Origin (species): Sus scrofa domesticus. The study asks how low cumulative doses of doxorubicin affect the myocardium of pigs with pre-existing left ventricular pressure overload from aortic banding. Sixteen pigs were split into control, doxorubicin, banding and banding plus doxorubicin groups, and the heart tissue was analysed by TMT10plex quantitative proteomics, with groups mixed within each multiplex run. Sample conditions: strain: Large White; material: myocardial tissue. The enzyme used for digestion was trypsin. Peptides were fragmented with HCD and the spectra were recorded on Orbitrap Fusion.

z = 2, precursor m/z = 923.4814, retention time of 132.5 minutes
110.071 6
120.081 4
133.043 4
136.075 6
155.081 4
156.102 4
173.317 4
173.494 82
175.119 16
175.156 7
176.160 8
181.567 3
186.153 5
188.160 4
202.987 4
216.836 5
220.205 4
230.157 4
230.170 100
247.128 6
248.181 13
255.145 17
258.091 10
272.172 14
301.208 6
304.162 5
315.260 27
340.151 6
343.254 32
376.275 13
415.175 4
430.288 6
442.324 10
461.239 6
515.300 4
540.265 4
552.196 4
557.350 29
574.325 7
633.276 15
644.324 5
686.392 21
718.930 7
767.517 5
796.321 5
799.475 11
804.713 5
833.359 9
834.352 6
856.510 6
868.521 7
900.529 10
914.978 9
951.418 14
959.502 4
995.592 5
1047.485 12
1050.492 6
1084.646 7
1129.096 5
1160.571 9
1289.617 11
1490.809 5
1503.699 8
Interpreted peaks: {"y1 +R": 175.119, "y2 +P": 272.172, "y5 +SNC(+57.02)": 633.276, "y7 +AE": 833.359, "y9 +TI": 1047.485, "y10 +L": 1160.571, "y11 +E": 1289.617, "y13 +VD": 1503.699, "b1 +(+229.16)-I": 343.254, "b2 +V": 442.324, "b3 +D": 557.350, "b4 +E": 686.392, "b5 +L": 799.475, "b6 +T": 900.529, "b8 +IA": 1084.646, "y2-NH3": 255.145, "y3-NH3": 415.175, "b7-H2O": 995.592, "a1": 315.260, "precursor-NH3++": 914.978, "C(cam) immonium": 133.043, "intact tag": 230.170}
Leading candidate: (+229.16)-IVDELTIAESNC(+57.02)PR (high)
Elemental formula: C75[13C]4H133N20[15N]O27S
Theoretical neutral mass: 1844.9505 Da
Mass error: -1.2 ppm
Share of listed intensity explained: 54%
Bonds covered: 11 of 13
Stretches of unproven order: S10-C12